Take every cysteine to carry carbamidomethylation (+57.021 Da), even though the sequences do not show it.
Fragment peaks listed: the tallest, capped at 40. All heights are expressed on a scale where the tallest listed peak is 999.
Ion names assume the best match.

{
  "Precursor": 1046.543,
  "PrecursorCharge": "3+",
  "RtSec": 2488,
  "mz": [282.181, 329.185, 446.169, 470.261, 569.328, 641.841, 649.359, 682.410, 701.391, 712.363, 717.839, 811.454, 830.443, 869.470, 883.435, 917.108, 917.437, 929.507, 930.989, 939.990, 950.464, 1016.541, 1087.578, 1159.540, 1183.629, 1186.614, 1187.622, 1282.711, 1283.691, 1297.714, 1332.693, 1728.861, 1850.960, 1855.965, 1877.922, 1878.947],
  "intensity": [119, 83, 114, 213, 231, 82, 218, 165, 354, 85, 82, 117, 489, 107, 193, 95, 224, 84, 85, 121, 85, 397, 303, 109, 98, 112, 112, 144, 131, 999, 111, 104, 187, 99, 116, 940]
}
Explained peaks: 1297.714 (y13) | 830.443 (y8) | 1016.541 (y10) | 701.391 (y7) | 1087.578 (y11) | 569.328 (b6) | 649.359 (y13 2+) | 470.261 (b5) | 682.410 (b7) | 1282.711 (b13) | 282.181 (internal PIA) | 811.454 (b8) | 446.169 (internal CAVD) | 1855.965 (y18) | 1183.629 (b12) | 929.507 (y9) | 329.185 (internal VAGT)
Peptide: AGDIIVLEGTDVVCAVDLPIASVEPVAGTTR
Confidence: 0.90
Modifications: only the fixed ones | Monoisotopic mass: 3136.6326 Da | Explained intensity: 58% | Bonds covered: 12 of 30 | Organism: Myxococcus xanthus | Neutral mass: 3136.607 Da | Residues the ladder does not order: A1-I5, G9-V12, C14-L18, P19-I20, P25-R31

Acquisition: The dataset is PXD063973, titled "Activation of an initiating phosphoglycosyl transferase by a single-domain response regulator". The origin of the sample is Myxococcus xanthus DK 1622. Experimental condition: strain: DK1622 background; material: cells. Cleavage enzyme: trypsin. For these measurements the instrument was Orbitrap Exploris 480 and fragmentation was done by HCD.